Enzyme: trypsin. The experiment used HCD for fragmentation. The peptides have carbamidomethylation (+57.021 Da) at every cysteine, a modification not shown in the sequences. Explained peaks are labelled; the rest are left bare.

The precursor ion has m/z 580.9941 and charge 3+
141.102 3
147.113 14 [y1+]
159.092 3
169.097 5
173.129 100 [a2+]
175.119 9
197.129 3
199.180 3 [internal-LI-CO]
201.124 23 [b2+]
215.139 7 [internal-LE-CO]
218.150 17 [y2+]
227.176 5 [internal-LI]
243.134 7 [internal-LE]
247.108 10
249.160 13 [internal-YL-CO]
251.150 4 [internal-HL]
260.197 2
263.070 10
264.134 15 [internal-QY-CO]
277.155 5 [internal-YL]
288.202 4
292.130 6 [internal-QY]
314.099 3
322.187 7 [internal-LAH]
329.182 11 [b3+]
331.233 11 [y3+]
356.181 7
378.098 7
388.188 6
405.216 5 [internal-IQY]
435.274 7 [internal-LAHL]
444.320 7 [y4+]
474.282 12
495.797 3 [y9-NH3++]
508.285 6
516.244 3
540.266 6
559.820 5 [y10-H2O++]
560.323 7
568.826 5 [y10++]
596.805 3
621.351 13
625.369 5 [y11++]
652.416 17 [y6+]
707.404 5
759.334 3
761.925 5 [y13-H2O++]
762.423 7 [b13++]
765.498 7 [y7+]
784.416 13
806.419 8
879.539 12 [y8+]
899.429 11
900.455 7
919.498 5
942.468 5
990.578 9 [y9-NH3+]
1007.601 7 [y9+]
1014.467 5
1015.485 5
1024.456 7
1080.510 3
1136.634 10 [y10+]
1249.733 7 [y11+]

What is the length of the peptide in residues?
15 residues.

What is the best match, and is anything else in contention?
1. SIQYLEQNLAHLIAK [very high]

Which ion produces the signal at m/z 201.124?
m/z: 201.124 | Ion: b2+ | Description: the first 2 residues (SI), charge 1+